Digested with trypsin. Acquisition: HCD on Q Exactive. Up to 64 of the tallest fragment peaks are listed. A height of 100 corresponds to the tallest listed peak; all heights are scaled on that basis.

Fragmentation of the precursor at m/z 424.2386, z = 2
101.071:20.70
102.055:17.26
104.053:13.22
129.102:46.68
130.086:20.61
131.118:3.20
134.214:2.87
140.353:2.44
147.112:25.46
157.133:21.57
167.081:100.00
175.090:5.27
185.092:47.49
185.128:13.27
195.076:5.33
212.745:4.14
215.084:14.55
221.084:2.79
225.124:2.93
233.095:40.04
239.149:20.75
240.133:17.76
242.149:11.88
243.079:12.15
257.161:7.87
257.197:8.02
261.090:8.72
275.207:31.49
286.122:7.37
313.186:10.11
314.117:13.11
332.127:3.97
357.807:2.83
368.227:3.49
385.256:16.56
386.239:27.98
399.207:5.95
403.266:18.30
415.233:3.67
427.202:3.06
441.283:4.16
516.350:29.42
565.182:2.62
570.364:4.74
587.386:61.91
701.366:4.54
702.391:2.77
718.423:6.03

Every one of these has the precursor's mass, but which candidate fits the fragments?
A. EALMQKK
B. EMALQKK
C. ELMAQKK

Chosen: B (EMALQKK). Series b and y, matched ions: 5 for A, 9 for B and 5 for C.

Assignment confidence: 99%
Peak identities: 101.071 [immonium Q], 102.055 [a1], 104.053 [immonium M], 129.102 [y1-H2O], 130.086 [y1-NH3], 147.112 [y1], 157.133 [int AL-CO], 185.128 [int AL], 233.095 [a2], 242.149 [int LQ], 243.079 [b2-H2O], 257.161 [int QK], 257.197 [y2-H2O], 261.090 [b2], 275.207 [y2], 313.186 [int ALQ], 314.117 [b3-H2O], 332.127 [b3], 385.256 [y3-H2O], 386.239 [y3-NH3], 403.266 [y3], 415.233 [prec-H2O++], 427.202 [b4-H2O], 441.283 [int ALQK], 516.350 [y4], 570.364 [y5-NH3], 587.386 [y5], 701.366 [b6], 718.423 [y6]